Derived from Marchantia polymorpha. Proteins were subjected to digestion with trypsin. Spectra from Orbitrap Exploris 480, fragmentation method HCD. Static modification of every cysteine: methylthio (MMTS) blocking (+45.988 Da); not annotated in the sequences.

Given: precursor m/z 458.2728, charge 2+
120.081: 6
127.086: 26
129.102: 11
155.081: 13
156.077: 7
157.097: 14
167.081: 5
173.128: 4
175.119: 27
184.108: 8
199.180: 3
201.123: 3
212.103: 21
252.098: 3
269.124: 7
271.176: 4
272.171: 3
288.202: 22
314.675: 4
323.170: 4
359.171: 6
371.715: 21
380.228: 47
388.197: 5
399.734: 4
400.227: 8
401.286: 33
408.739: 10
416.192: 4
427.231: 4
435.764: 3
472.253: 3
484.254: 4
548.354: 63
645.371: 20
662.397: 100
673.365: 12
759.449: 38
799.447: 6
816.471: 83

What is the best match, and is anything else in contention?
1. VGPNFLLR (prob. 99%)

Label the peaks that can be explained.
662.40 → y5
816.47 → y7
548.35 → y4
380.23 → y6(2+)
759.45 → y6
401.29 → y3
175.12 → y1
127.09 → internal GP-CO
288.20 → y2
371.72 → y6-NH3(2+)
212.10 → internal PN
645.37 → y5-NH3
157.10 → b2
155.08 → internal GP
129.10 → a2
408.74 → y7(2+)
400.23 → y7-NH3(2+)
184.11 → internal PN-CO
269.12 → internal GPN
359.17 → internal PNF
120.08 → imm. F
799.45 → y7-NH3
271.18 → y2-NH3
416.19 → internal GPNF
472.25 → internal PNFL

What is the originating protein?
Uncharacterized protein (AXG93_1962s1060, A0A176WDU3), residues 106 to 113.

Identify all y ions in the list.
y1, y2, y3, y4, y5, y6 and y7.

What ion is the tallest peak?
m/z 662.397 corresponds to y5, i.e. the last 5 residues (NFLLR), charge 1+.